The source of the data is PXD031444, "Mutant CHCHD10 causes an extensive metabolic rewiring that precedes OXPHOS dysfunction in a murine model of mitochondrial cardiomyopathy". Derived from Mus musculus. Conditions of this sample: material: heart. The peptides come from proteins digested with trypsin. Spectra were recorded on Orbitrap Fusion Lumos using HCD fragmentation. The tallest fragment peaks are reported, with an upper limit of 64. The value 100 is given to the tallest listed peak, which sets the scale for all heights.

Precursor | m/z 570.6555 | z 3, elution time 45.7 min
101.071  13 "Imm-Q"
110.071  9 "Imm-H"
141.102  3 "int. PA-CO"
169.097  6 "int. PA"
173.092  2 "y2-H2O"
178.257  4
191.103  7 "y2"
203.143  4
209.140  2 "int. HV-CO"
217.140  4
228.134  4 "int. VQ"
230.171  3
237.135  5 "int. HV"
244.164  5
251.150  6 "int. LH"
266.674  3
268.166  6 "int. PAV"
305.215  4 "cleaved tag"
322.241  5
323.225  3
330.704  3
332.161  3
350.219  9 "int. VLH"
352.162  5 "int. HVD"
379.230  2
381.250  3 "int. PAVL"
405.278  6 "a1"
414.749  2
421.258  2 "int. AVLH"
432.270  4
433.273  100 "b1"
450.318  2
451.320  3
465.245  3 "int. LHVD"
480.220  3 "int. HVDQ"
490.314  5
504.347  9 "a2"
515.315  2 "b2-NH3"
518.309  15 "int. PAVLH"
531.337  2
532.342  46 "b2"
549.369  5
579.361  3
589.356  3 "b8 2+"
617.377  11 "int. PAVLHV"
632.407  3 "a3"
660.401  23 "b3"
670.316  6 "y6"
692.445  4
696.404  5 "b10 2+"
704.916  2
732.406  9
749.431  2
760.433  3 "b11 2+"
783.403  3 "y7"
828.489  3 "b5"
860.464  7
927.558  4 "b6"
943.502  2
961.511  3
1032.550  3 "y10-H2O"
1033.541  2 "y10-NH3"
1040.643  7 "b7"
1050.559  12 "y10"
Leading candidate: [+304.2071]-QVQPAVLHVDQTA (almost certain)
PTMs: a TMTpro tag on the N-terminus; Calculated mass: 1708.9433 Da; Precursor mass error: +0.8 ppm; Explained intensity: 79%; Cleavages seen: 9 of 12; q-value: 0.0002; From protein: Caveolae-associated protein 2 (Cavin2, Q63918); Protein positions: 406-418; Species: Mus musculus; Observed mass: 1708.945 Da; Order taken from the database: P4-A5, V9-D10, T12-A13